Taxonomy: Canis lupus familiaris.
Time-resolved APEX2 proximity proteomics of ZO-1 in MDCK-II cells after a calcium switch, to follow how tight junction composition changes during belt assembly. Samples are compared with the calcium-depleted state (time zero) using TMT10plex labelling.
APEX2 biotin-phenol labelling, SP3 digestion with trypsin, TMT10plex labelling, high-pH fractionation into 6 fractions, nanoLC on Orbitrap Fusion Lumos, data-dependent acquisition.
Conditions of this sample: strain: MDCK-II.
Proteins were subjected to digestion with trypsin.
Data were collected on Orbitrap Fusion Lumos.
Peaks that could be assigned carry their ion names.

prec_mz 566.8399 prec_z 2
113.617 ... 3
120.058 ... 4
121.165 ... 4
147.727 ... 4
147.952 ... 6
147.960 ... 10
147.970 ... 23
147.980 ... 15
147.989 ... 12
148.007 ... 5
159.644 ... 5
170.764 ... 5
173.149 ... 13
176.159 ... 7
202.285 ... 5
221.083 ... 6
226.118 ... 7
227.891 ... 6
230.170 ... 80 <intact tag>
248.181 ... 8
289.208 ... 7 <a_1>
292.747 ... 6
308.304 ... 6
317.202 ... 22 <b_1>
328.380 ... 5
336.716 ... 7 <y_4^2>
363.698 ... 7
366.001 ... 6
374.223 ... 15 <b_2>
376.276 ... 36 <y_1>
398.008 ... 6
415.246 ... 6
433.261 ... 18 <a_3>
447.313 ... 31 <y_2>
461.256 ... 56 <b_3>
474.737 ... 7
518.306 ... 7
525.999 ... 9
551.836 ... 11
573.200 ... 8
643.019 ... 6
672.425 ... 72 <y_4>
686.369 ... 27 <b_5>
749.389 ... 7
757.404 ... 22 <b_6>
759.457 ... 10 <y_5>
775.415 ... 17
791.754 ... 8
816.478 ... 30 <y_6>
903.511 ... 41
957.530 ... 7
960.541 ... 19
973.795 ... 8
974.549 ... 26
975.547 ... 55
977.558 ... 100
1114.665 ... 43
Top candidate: [TMT6plex]-SGSPQAK[TMT6plex]
Chance of being right: 99%
Chemical formula: C43[13C]8H87N11[15N]2O15
Theoretical neutral mass: 1131.6654 Da
Share of listed intensity explained: 43%
Backbone bonds with an ion: 5 of 6
Stretches of unproven order: P4-Q5